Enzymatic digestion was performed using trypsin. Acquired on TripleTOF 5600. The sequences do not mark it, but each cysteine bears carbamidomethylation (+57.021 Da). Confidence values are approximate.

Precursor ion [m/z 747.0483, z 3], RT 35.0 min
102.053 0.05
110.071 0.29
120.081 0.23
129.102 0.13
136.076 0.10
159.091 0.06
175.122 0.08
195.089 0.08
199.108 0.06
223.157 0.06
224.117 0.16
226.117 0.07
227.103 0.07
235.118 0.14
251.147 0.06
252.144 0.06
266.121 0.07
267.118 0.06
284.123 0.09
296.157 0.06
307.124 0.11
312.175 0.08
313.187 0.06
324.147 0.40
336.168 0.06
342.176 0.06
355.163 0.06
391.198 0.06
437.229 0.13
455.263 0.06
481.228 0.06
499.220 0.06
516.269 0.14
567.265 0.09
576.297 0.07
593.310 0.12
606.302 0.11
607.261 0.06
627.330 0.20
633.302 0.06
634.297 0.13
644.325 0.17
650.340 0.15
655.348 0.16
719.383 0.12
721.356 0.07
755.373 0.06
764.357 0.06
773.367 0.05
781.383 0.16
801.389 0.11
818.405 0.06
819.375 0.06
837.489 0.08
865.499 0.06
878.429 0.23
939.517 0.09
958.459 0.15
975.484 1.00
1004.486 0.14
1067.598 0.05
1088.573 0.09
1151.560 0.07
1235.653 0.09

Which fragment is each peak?
175.122 -> y1 +R, 312.175 -> y2 +H, 516.269 -> y4 +GF, 644.325 -> y5 +Q, 781.383 -> y6 +H, 391.198 -> y6 2+, 878.429 -> y7 +P, 975.484 -> y8 +P, 1088.573 -> y9 +L, 1235.653 -> y10 +F, 324.147 -> b2 +WH, 437.229 -> b3 +L, 593.310 -> b5 +GV, 650.340 -> b6 +G, 1004.486 -> b10, 1151.560 -> b11 +F, 764.357 -> y6-NH3, 958.459 -> y8-NH3, 199.108 -> internal PE-CO, 227.103 -> internal PE, 235.118 -> internal PH, 284.123 -> internal GPE, 355.163 -> internal PEGA, 455.263 -> internal FLPP, 567.265 -> internal PHQGF, 110.071 -> imm. H, 120.081 -> imm. F, 159.091 -> imm. W

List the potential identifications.
* WHLGVGPEGAFLPPHQGFHR 99%

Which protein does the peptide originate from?
Arylsulfatase A (ARSA, G1SUZ7), residues 124 to 143.

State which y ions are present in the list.
y1, y2, y4, y5, y6, y7, y8, y9 and y10.

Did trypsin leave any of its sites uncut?
None.